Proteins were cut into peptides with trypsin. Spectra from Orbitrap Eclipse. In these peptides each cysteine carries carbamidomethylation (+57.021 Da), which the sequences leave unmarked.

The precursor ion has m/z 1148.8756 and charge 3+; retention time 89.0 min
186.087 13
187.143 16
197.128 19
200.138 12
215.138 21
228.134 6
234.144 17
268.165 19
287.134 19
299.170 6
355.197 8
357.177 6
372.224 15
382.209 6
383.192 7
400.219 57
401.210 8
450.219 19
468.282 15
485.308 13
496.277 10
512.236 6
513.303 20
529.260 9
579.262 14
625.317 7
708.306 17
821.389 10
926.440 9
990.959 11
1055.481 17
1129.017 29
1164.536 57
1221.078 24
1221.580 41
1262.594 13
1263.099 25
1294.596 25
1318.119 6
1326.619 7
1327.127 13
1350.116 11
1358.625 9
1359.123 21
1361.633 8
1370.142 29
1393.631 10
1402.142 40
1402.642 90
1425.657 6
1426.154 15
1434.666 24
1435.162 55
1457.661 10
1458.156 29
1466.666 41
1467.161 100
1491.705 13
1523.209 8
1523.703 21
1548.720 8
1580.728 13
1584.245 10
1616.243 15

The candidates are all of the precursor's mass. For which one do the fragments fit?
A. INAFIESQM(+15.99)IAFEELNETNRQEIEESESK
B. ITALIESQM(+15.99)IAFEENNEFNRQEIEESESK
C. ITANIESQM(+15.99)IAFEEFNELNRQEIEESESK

Select C (ITANIESQM(+15.99)IAFEEFNELNRQEIEESESK). Matched b and y ions stand at 7 for A, 11 for B and 19 for C.

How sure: 0.99
Peak annotations: 234.14 -> y(2) +SK, 450.22 -> y(4) +SE, 579.26 -> y(5) +E, 708.31 -> y(6) +E, 821.39 -> y(7) +I, 926.44 -> y(15)++, 990.96 -> y(16)++ +E, 1055.48 -> y(17)++ +E, 1129.02 -> y(18)++ +F, 1164.54 -> y(19)++ +A, 1221.08 -> y(20)++ +I, 1294.60 -> y(21)++ +M(+15.99), 1358.63 -> y(22)++ +Q, 1402.14 -> y(23)++ +S, 1466.67 -> y(24)++ +E, 1523.21 -> y(25)++ +I, 215.14 -> b(2) +IT, 400.22 -> b(4) +AN, 513.30 -> b(5) +I, 1262.59 -> y(21)-CH4SO++, 1326.62 -> y(22)-CH4SO++, 1350.12 -> y(22)-NH3++, 1370.14 -> y(23)-CH4SO++, 1393.63 -> y(23)-NH3++, 1434.67 -> y(24)-CH4SO++, 1457.66 -> y(24)-H2O++, 1458.16 -> y(24)-NH3++, 197.13 -> b(2)-H2O, 268.17 -> b(3)-H2O, 382.21 -> b(4)-H2O, 383.19 -> b(4)-NH3, 496.28 -> b(5)-NH3, 625.32 -> b(6)-NH3, 187.14 -> a(2), 372.22 -> a(4), 485.31 -> a(5), 186.09 -> int AN, 200.14 -> int NI-CO, 228.13 -> int NI, 287.13 -> int TAN, 299.17 -> int ANI, 357.18 -> int NIE, 1221.58 -> y(20)++ M+1, 1263.10 -> y(21)-CH4SO++ M+1, 1327.13 -> y(22)-CH4SO++ M+1, 1359.12 -> y(22)++ M+1, 1402.64 -> y(23)++ M+1, 1435.16 -> y(24)-CH4SO++ M+1, 1467.16 -> y(24)++ M+1, 1523.70 -> y(25)++ M+1